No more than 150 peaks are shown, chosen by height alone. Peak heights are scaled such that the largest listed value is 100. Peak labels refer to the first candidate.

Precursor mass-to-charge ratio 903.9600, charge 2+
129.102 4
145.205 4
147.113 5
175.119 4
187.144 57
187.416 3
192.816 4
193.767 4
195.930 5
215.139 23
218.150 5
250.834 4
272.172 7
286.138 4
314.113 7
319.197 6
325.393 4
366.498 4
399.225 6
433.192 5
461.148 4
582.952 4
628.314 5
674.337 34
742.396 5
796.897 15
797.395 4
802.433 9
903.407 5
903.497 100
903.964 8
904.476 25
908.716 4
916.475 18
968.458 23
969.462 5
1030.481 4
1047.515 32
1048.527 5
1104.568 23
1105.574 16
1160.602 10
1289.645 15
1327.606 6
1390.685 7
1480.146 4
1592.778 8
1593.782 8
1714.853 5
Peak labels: 147.113 y1; 218.150 y2; 319.197 y3; 674.337 y6; 802.433 y7; 916.475 y8; 1047.515 y9; 1160.602 y10; 1289.645 y11; 1390.685 y12; 1592.778 y14; 796.897 y14++; 215.139 b2; 129.102 y1-H2O; 1030.481 y9-NH3; 399.225 b4-H2O; 742.396 b7-H2O; 187.144 a2; 903.964 precursor++; 433.192 int TTTE; 797.395 y14++ isotope; 1048.527 y9 isotope; 1593.782 y14 isotope
Sequence: TITTTEIMNKPEETAK
Confidence: 99%
Precursor error: -1.5 ppm
Intensity explained: 51%
Bond coverage: 11 of 15
From protein: Proteoglycan 4 (PRG4, Q92954)
Residues whose order the peaks leave open: T1-I2, P11-E13

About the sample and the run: The sample was prepared from Homo sapiens. The digest was prepared with trypsin. Fragment ions were generated by HCD.